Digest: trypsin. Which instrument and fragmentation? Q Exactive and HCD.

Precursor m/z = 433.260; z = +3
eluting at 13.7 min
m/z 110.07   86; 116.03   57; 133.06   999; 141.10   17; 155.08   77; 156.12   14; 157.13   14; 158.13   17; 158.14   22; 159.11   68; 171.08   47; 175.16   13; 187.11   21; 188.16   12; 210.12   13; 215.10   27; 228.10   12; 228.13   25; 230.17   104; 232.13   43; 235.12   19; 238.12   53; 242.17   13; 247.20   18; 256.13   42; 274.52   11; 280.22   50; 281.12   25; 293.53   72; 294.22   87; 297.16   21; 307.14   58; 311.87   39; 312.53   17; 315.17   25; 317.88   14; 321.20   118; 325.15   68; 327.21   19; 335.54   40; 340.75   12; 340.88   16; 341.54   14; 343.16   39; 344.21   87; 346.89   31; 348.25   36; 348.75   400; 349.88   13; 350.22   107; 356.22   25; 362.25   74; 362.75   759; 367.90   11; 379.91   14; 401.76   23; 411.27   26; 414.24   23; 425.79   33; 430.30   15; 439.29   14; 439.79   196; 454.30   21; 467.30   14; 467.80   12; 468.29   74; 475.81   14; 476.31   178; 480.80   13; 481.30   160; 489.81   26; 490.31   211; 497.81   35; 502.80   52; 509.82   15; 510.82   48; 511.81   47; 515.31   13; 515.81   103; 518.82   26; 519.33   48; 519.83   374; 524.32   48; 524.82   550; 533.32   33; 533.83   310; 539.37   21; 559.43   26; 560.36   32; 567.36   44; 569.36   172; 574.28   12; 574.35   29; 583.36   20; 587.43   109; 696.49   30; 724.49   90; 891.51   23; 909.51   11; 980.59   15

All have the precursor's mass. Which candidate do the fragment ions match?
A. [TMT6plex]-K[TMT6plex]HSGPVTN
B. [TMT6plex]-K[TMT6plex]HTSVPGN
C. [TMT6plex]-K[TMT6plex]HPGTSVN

C, peptide [TMT6plex]-K[TMT6plex]HPGTSVN. Matched b and y ions by option: 7 for A, 7 for B and 12 for C.

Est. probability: 0.99
Peak identities:
110.07	imm(H)
116.03	y1-NH3
133.06	y1
155.08	int. PG
159.11	int. SV-CO
187.11	int. SV
215.10	y2-NH3
230.17	cleaved tag
232.13	y2
235.12	int. HP
238.12	int. PGT-H2O
256.13	int. PGT
294.22	b1 2+
343.16	int. PGTS
362.75	b2 2+
411.27	b3 2+
439.79	b4 2+
481.30	b5-H2O 2+
490.31	b5 2+
524.82	b6-H2O 2+
533.83	b6 2+
559.43	a1
574.28	y6
574.35	b7-H2O 2+
583.36	b7 2+
587.43	b1
696.49	a2
724.49	b2